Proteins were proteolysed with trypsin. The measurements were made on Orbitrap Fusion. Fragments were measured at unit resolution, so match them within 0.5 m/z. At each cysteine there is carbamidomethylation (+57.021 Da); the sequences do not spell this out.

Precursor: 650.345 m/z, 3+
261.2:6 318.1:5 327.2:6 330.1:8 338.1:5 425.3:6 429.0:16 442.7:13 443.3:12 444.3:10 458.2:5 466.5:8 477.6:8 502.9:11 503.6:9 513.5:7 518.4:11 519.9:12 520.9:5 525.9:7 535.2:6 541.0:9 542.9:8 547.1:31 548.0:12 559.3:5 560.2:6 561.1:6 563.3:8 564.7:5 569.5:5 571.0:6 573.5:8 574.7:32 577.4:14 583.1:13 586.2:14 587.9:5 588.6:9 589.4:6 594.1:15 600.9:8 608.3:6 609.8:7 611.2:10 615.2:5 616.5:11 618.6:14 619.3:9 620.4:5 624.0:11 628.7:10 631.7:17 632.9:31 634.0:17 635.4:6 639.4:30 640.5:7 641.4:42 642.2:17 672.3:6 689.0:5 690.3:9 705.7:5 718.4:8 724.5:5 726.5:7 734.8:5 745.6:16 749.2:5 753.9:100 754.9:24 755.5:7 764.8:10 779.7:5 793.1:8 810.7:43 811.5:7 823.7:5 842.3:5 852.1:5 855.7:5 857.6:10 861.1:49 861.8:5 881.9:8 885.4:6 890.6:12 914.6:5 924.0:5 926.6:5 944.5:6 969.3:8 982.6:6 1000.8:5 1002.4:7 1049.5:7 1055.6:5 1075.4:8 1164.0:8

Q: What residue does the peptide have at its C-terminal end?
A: That is arginine (R).

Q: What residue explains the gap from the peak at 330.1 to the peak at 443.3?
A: A gap of 113.2 fits leucine or isoleucine (L/I), residue mass 113.1.

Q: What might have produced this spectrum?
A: DITIQNTAGPSGHQAVALR
Conf.: 99%

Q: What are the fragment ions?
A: b3 330.1, b4 443.3, y4 458.2, y10^2+ 518.4, b11-H2O^2+ or y16^3+ 541.0, y11^2+ 547.1, y17^3+ 574.7, y13-H2O^2+ 624.0, y13^2+ 632.9, y6-H2O 639.4, y14^2+ 690.3, y15^2+ 753.9, y16^2+ 810.7, b8 857.6, y17^2+ 861.1

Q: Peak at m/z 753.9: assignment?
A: The annotation at m/z 753.9 is y15^2+, which stands for the last 15 residues (QNTAGPSGHQAVALR), charge 2+.